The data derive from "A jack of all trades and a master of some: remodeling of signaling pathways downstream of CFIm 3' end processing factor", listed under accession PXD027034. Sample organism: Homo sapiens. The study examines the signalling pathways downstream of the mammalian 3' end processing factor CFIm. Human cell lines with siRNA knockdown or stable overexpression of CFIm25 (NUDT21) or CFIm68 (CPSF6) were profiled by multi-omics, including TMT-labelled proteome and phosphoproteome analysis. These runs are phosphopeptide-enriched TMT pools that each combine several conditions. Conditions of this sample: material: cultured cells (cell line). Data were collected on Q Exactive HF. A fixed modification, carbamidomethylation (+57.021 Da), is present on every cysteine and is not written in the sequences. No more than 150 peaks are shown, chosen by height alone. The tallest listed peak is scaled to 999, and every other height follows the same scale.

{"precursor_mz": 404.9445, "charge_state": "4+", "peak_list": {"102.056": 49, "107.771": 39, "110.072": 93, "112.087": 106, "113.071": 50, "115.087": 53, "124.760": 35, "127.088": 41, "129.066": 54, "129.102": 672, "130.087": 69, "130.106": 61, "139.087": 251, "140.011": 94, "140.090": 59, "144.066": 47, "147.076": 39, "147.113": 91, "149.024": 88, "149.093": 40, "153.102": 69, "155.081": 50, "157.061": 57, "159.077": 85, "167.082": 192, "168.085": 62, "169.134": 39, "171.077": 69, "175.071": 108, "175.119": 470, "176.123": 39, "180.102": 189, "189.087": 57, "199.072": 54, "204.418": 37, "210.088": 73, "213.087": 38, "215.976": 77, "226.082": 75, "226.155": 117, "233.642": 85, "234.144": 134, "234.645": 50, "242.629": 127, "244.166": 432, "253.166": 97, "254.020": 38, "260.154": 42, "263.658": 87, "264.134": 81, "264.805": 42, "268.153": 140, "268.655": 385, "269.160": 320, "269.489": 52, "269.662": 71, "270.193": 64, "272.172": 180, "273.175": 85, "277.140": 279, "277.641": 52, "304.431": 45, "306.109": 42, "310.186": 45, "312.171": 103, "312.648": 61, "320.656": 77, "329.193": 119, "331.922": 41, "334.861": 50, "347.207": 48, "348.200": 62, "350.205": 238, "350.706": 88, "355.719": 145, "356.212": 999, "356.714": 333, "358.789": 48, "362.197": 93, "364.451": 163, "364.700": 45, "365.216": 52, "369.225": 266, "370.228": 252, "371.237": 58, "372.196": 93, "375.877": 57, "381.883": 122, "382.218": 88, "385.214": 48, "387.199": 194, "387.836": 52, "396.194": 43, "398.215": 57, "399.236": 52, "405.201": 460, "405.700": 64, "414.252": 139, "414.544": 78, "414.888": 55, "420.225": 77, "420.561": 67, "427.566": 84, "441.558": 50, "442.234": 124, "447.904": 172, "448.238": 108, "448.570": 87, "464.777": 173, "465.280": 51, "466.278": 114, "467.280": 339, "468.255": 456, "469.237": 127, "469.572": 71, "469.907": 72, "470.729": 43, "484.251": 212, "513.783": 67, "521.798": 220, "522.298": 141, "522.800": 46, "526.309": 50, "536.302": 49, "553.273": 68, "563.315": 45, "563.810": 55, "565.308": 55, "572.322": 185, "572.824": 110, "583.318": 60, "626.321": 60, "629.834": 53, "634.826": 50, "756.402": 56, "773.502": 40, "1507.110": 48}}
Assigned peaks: no assignments
Sequence: none found
Observed mass: 1615.749 Da